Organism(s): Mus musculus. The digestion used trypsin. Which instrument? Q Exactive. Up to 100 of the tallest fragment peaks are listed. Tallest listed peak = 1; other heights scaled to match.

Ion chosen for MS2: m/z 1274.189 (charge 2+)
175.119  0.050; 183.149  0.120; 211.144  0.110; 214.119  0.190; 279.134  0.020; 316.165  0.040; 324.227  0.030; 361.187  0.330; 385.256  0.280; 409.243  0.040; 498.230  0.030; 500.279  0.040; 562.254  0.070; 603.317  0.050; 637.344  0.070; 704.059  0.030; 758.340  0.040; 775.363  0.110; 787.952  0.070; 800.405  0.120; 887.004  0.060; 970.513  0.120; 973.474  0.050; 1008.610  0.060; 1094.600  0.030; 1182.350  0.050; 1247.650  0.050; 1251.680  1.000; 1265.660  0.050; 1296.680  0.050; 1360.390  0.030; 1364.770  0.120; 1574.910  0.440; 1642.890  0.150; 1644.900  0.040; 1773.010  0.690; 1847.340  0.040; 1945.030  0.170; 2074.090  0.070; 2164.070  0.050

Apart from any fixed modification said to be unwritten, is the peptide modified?
No, none to report.

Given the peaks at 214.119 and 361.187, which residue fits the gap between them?
The separation is 147.068, consistent with phenylalanine (F) at residue mass 147.068.

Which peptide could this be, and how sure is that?
VNFLEGDPTPLLPALGLYHDPLR (almost certain)

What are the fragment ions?
y1 175.119 | int. PL-CO 183.149 | int. PL 211.144 | b2 214.119 | int. PLL 324.227 | b3 361.187 | y3 385.256 | int. PTPL 409.243 | y4 500.279 | b5 603.317 | y5 637.344 | b7-NH3 758.340 | b7 775.363 | y14²⁺ 787.952 | y6 800.405 | y16²⁺ 887.004 | y8 970.513 | b9 973.474 | y11 1251.680 | prec-NH3²⁺ 1265.660 | b12 1296.680 | y12 1364.770 | y14 1574.910 | y16 1773.010 | y18 1945.030 | y19 2074.090